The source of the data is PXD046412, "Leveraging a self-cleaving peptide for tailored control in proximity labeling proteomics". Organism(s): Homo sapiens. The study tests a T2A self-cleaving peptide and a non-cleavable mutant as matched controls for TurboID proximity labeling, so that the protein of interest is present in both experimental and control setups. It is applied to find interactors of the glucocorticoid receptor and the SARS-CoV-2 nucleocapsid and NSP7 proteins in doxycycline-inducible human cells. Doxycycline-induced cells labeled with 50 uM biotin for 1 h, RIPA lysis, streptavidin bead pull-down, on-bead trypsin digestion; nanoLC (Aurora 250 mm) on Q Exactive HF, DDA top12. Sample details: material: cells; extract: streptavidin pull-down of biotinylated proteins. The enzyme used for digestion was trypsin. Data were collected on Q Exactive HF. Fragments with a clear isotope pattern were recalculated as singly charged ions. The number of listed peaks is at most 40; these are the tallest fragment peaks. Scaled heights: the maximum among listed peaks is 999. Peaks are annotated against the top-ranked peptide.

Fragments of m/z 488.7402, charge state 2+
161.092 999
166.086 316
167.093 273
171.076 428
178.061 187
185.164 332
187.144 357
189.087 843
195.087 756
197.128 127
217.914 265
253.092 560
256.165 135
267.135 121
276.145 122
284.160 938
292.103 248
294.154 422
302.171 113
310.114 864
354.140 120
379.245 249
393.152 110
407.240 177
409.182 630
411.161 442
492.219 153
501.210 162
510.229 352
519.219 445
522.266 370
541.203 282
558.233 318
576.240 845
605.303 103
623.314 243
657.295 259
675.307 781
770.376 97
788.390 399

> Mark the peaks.
166.09: y1 +F, 267.14: y2 +T, 519.22: y4 +HD, 576.24: y5 +G, 675.31: y6 +V, 788.39: y7 +L, 189.09: b2 +ST, 302.17: b3 +L, 501.21: y4-18, 558.23: y5-18, 657.30: y6-18, 770.38: y7-18, 171.08: b2-18, 284.16: b3-18, 161.09: a2, 167.09: internal-GH-28, 195.09: internal-GH, 253.09: internal-HD, 294.15: internal-VGH, 310.11: internal-GHD, 354.14: internal-HDT, 407.24: internal-LVGH, 409.18: internal-VGHD, 411.16: internal-GHDT

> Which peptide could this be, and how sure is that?
- STLVGHDTF (near certain, 99%)

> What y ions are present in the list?
y1, y2, y4, y5, y6 and y7.

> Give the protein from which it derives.
Streptavidin (P22629, Streptomyces avidinii), residues 146 to 154.

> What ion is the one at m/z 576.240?
m/z 576.240 is identified as y5, representing the last 5 residues (GHDTF), charge 1+.

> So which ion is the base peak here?
The identity of the m/z 161.092 peak is a2: the first 2 residues (ST), charge 1+, minus CO.